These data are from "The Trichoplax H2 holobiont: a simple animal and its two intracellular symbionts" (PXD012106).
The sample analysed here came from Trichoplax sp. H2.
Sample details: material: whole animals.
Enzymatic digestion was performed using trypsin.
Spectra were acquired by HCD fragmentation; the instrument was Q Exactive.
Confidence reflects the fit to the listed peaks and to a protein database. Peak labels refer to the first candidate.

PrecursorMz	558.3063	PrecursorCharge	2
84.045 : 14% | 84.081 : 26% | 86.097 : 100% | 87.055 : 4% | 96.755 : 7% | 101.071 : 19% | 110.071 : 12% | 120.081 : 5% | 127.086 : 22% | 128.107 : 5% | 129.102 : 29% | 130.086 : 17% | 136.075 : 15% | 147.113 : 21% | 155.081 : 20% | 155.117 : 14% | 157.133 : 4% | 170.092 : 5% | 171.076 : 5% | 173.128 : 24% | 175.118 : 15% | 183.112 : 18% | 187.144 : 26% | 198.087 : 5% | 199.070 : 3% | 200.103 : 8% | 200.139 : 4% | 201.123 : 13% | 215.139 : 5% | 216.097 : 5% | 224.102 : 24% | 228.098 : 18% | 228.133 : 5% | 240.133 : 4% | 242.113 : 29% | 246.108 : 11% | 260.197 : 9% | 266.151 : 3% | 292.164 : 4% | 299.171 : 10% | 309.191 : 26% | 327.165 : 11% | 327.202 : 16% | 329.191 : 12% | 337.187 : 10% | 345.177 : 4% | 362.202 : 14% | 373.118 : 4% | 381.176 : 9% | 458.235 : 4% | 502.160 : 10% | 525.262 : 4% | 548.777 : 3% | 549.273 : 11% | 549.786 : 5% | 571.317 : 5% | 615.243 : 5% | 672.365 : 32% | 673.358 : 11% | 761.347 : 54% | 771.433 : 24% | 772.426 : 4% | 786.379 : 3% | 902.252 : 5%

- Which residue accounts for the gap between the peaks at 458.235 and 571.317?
  Between the peaks lies a gap of 113.082, matching leucine or isoleucine (L/I), for which the residue mass is 113.084.

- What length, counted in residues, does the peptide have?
  Number of residues: 11.

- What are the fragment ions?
  175.118 = y1, 329.191 = y3, 458.235 = y4, 571.317 = y5, 672.365 = y6, 771.433 = y7, 246.108 = b3, 345.177 = b4, 228.098 = b3-H2O, 327.165 = b4-H2O, 549.786 = parent-NH3²⁺, 84.045 = immonium E-H2O, 86.097 = immonium L/I

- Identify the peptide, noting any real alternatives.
  SGTVVTIEGPR
Est. probability: 99%
Runners-up: none

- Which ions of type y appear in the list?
  y1, y3, y4, y5, y6 and y7.

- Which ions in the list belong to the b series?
  b3 and b4.

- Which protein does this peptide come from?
  S-methyl-5'-thioadenosine phosphorylase (TRIADDRAFT_58826, B3S3S2, Trichoplax adhaerens), residues 159 to 169.

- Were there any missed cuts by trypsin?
  Count: 0.